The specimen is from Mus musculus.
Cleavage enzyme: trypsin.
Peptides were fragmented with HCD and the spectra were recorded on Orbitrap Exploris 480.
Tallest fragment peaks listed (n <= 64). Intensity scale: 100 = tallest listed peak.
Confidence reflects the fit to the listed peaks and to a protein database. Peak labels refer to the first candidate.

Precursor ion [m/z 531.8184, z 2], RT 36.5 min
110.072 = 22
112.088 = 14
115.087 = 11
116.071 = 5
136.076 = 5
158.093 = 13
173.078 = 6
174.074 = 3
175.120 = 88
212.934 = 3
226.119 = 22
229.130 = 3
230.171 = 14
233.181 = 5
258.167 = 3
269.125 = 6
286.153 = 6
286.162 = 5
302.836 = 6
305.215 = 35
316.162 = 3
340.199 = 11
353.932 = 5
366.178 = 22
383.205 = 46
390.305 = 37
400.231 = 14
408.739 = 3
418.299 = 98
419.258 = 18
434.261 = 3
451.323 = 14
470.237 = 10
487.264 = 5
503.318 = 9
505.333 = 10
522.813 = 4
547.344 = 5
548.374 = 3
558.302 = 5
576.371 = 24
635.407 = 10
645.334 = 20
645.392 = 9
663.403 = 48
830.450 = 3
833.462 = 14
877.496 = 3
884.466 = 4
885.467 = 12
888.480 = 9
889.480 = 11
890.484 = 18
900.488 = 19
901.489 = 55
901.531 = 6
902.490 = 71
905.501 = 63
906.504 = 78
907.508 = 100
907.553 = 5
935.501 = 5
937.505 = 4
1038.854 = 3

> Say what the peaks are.
y1 +R 175.120
y3 +PQ 400.231
y4 +S 487.264
y5 +A 558.302
y6 +S 645.334
b1 +[+304.2071]-I 418.299
b2 +S 505.333
b3 +A 576.371
b4 +S 663.403
y1-NH3 158.093
y2-NH3 286.153
y3-NH3 383.205
y4-NH3 470.237
b4-H2O 645.392
a1 390.305
a3 548.374
a4 635.407
p-H2O++ 522.813
immonium R-NH3 112.088
cleaved tag 305.215

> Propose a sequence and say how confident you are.
[+304.2071]-ISASPQR (99%)

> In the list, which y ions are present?
y1, y3, y4, y5 and y6.

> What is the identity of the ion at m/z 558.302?
The m/z 558.302 peak is y5, meaning the last 5 residues (ASPQR), charge 1+.

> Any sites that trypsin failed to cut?
No missed cleavages.